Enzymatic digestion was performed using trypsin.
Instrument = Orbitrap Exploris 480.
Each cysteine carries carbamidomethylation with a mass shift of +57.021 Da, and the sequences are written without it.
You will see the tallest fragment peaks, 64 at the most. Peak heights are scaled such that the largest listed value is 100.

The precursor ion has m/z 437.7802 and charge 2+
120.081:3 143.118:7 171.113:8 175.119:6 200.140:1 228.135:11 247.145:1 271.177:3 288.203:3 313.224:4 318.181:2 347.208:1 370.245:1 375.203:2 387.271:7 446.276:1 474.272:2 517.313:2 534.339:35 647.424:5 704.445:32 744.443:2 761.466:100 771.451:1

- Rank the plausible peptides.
    LGGLFVLR - very high, 99%

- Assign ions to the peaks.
  175.119: y1, 288.203: y2, 387.271: y3, 534.339: y4, 647.424: y5, 704.445: y6, 761.466: y7, 171.113: b2, 228.135: b3, 271.177: y2-NH3, 370.245: y3-NH3, 517.313: y4-NH3, 744.443: y7-NH3, 143.118: a2, 200.140: a3, 247.145: int(FV), 318.181: int(GLF), 375.203: int(GGLF), 120.081: Imm-F

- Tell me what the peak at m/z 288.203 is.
  The peak at m/z 288.203 is y2: the last 2 residues (LR), charge 1+.

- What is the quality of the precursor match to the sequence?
  That is an error of +2.5 ppm, since the calculated m/z is 437.7791.

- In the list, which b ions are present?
  b2 and b3.